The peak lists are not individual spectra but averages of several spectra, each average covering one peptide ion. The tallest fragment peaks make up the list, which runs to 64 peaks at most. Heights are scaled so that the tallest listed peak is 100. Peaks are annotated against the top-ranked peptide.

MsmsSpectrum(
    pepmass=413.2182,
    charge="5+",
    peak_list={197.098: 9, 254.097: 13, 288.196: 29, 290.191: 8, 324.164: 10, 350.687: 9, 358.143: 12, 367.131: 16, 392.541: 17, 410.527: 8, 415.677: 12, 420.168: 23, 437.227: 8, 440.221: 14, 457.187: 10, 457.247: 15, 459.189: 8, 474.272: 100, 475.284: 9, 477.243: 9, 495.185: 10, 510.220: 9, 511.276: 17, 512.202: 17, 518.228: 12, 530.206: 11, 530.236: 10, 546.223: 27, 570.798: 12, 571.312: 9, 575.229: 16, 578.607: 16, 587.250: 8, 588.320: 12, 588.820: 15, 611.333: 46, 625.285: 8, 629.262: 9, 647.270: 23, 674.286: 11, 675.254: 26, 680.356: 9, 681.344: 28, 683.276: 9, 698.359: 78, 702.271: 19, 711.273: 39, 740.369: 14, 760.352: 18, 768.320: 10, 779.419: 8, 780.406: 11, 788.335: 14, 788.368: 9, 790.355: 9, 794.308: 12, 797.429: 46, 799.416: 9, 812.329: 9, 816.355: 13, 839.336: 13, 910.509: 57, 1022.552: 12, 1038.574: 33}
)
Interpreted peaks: 288.20 [y2]; 474.27 [y3]; 611.33 [y4]; 698.36 [y5]; 797.43 [y6]; 910.51 [y7]; 1038.57 [y8]; 588.32 [y9(2+)]; 392.54 [y9(3+)]; 457.25 [y3-NH3]; 680.36 [y5-H2O]; 681.34 [y5-NH3]; 779.42 [y6-H2O]; 780.41 [y6-NH3]; 511.28 [y8-NH3(2+)]; 740.37 [y12-NH3(2+)]; 324.16 [internal VSH]; 358.14 [internal GYH]; 437.23 [internal HWL]; 459.19 [internal TGYH]; 475.28 [y3 M+1]; 588.82 [y9(2+) M+1]
Peptide matches: {"VLTHDTGYHQLVSHWLR": "99%"}
Monoisotopic mass: 2061.0544 Da; Share of listed intensity explained: 51%; Stretches of unproven order: V1-Y8, L16-R17

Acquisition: The sample was taken from Zea mays. Acquired with CID fragmentation.